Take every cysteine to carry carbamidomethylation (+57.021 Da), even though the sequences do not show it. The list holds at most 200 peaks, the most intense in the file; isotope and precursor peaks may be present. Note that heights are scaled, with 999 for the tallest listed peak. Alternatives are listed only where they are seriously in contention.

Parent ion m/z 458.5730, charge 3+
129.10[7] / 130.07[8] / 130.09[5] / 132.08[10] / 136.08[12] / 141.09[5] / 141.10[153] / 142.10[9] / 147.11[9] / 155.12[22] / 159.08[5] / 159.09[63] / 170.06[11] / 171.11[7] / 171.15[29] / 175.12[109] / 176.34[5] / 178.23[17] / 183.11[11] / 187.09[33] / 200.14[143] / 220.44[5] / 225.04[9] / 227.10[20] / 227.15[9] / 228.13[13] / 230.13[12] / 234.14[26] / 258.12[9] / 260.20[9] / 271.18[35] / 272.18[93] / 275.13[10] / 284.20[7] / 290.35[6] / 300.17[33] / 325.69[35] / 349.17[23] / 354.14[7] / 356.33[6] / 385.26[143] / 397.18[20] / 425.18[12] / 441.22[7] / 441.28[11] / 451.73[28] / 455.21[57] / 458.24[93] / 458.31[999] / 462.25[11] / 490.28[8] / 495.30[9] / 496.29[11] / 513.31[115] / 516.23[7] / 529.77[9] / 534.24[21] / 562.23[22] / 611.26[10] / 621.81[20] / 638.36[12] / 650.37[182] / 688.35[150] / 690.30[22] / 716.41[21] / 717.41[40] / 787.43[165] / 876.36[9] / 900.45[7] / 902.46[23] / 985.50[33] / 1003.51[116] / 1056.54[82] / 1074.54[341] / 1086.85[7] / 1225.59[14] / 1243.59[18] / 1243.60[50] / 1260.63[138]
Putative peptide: LWATDHHQPLR
ID confidence: very high, 99%
Competing matches: none in contention
Error: -2.1 ppm | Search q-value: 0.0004 | Order not fixed by the main ion series: P9-L10
Interpreted peaks:
mz,ion
159.09,imm(W)
175.12,y1
230.13,internal WA-CO
258.12,internal WA
271.18,y2-NH3
272.18,a2
275.13,internal HH
300.17,b2
325.69,y5^2
354.14,internal TDH
385.26,y3
425.18,internal ATDH
451.73,y7^2
495.30,y4-H2O
496.29,y4-NH3
513.31,y4
621.81,y10-H2O^2
650.37,y5
787.43,y6
902.46,y7
985.50,y8-H2O
1003.51,y8
1056.54,y9-H2O
1074.54,y9
1243.60,y10-NH3
1260.63,y10

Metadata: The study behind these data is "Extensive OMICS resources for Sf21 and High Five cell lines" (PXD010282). The study's record names Spodoptera frugiperda and Trichoplusia ni. Sample conditions: strain: High Five; material: cells; extract: tryptic peptides, high pH reversed-phase prefractionated; method: MaxQuant Andromeda peak list, HCD FTMS. enzyme=trypsin. Processing: isotope clusters collapsed and converted to charge 1; other peaks left as measured.